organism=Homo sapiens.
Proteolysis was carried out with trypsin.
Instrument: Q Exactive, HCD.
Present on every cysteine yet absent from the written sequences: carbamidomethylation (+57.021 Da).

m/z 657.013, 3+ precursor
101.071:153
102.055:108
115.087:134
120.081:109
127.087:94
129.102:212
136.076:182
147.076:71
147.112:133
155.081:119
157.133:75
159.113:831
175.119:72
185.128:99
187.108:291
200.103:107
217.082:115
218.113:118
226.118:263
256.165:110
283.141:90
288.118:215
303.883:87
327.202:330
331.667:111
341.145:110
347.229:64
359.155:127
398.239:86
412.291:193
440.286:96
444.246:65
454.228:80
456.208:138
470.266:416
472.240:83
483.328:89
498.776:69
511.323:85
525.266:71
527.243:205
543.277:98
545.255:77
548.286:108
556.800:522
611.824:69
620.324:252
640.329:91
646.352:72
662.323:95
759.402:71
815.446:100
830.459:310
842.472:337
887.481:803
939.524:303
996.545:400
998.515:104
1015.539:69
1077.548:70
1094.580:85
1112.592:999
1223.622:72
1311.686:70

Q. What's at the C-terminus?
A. K, that is, lysine.

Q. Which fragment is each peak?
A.
  147.112 y1 +K
  347.229 y3 +SL
  620.324 y6 +GTD
  830.459 y8 +PL
  887.481 y9 +G
  444.246 y9 2+
  1015.539 y10 +Q
  1112.592 y11 +P
  556.800 y11 2+
  1311.686 y13 +AQ
  187.108 b2 +SV
  545.255 b6
  129.102 y1-H2O
  998.515 y10-NH3
  1094.580 y11-H2O
  548.286 y11-NH3 2+
  1223.622 y12-NH3
  611.824 y12-H2O 2+
  456.208 b5-H2O
  527.243 b6-H2O
  640.329 b7-H2O
  159.113 a2
  127.087 int. GP-CO
  155.081 int. GP
  157.133 int. AL-CO
  185.128 int. AL
  200.103 int. AQ
  217.082 int. SE
  226.118 int. QP
  256.165 int. AAL
  283.141 int. PQG
  288.118 int. SEA
  327.202 int. AALA
  359.155 int. SEAA
  101.071 imm Q
  102.055 imm E

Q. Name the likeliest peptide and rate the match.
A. SVSEAALAQPQGPLGTDSLK (prob. 99%)
Further peaks fit a co-eluting peptide: FGIGPPVETIQR [z=2] - y1 175.119, y5 646.352, y7 842.472, y8 939.524, y9 996.545